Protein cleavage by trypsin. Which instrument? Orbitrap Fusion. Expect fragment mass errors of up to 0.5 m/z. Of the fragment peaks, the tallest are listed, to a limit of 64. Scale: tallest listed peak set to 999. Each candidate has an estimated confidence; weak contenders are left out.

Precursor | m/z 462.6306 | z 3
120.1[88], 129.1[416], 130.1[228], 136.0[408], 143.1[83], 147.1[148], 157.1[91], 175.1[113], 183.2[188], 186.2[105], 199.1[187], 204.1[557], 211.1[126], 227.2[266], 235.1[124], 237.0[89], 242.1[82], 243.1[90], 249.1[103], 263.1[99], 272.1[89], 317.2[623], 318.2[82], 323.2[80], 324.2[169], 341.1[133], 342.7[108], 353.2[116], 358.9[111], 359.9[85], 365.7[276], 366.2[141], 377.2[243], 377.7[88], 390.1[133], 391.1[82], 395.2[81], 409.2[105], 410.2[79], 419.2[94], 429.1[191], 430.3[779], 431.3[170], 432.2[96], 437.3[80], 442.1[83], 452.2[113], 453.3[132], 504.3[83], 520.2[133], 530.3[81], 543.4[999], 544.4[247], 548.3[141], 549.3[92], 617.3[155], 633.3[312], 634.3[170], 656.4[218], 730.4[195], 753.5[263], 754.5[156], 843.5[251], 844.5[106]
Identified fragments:
| m/z | ion |
|---|---|
| 147.1 | y1 |
| 204.1 | y2 |
| 317.2 | y3 |
| 430.3 | y4 |
| 543.4 | y5 |
| 656.4 | y6 |
| 753.5 | y7 |
| 377.2 | y7²⁺ |
| 242.1 | b2 |
| 504.3 | b4 |
| 633.3 | b5 |
| 730.4 | b6 |
| 365.7 | b6²⁺ |
| 843.5 | b7 |
| 129.1 | y1-H2O |
| 323.2 | b3-H2O |
| 324.2 | b3-NH3 |
| 136.0 | imm. Y |
| 431.3 | y4 iso1 |
| 544.4 | y5 iso1 |
| 634.3 | b5 iso1 |
| 754.5 | y7 iso1 |
| 844.5 | b7 iso1 |
ID: VK[+14.0157]VYEPLLLLGK 85% or something unlisted 15%
Modifications: methylation on K2
Precursor mass error: +0.4 ppm
Explained intensity: 59%
Cleavages seen: 9 of 11
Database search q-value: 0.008
Precursor neutral mass: 1384.870 Da
Order taken from the database: V1-K2, V3-Y4